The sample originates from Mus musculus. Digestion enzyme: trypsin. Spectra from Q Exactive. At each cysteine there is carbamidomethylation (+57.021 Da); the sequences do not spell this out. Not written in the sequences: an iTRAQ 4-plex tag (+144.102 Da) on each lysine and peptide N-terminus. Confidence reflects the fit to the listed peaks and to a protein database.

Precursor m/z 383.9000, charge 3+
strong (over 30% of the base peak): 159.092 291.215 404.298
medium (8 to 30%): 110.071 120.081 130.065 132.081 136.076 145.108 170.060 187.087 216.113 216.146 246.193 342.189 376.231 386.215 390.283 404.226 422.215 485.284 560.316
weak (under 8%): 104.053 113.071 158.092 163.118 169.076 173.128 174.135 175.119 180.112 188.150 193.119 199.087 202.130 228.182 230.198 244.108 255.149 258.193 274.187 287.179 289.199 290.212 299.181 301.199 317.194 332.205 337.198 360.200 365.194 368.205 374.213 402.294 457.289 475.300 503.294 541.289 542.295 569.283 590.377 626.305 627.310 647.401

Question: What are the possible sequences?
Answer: ATSVGWLK (confident)

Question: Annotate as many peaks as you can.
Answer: 291.215 -> y1+, 404.298 -> y2+, 590.377 -> y3+, 647.401 -> y4+, 216.146 -> b1+, 317.194 -> b2+, 404.226 -> b3+, 503.294 -> b4+, 560.316 -> b5+, 274.187 -> y1-NH3+, 287.179 -> y3-NH3++, 299.181 -> b2-H2O+, 386.215 -> b3-H2O+, 485.284 -> b4-H2O+, 188.150 -> a1+, 289.199 -> a2+, 376.231 -> a3+, 475.300 -> a4+, 216.113 -> internal GW-CO, 244.108 -> internal GW, 159.092 -> immonium W, 145.108 -> tag ion

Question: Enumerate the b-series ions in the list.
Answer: b1, b2, b3, b4 and b5.

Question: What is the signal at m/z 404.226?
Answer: Peak m/z 404.226 -> b3+: the first 3 residues (ATS), charge 1+.